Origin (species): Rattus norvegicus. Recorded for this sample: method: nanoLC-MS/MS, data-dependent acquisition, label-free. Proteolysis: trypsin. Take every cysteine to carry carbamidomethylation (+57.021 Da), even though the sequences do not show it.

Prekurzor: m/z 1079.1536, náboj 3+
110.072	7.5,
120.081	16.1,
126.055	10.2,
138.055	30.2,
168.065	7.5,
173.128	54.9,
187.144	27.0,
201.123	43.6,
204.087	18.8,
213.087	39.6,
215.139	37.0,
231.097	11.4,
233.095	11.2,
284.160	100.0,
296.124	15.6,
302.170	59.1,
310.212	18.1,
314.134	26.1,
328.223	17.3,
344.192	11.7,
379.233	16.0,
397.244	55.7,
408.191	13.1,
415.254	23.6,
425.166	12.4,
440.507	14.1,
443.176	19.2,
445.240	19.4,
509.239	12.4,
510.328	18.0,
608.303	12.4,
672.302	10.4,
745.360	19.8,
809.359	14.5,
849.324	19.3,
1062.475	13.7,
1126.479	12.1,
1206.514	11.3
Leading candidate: SLTLLMTPDTEGSFDVECLTTDHYTGGM[Oxidation]K
Match confidence: 0.90
Mods: oxidation on M28
Chemical formula: C137H215N33O51S3
Calculated monoisotopic mass: 3234.4407 Da
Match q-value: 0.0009
Protein: Ceruloplasmin (Cp, P13635)
Position in protein: 676-704
Organism: Rattus norvegicus
Precursor neutral mass: 3234.439 Da
Labelled peaks:
408.191 → y4
509.239 → y5 +T
672.302 → y6 +Y
809.359 → y7 +H
1126.479 → y10 +TTD
201.123 → b2 +SL
302.170 → b3 +T
415.254 → b4 +L
344.192 → y4-CH4SO
445.240 → y5-CH4SO
608.303 → y6-CH4SO
745.360 → y7-CH4SO
284.160 → b3-H2O
397.244 → b4-H2O
510.328 → b5-H2O
173.128 → a2
187.144 → internal LT-CO
213.087 → internal PD
215.139 → internal LT
231.097 → internal TE
233.095 → internal MT
296.124 → internal TPD-H2O
310.212 → internal LTL-H2O
314.134 → internal TPD
328.223 → internal LTL
443.176 → internal PDTE
110.072 → H immonium
120.081 → F immonium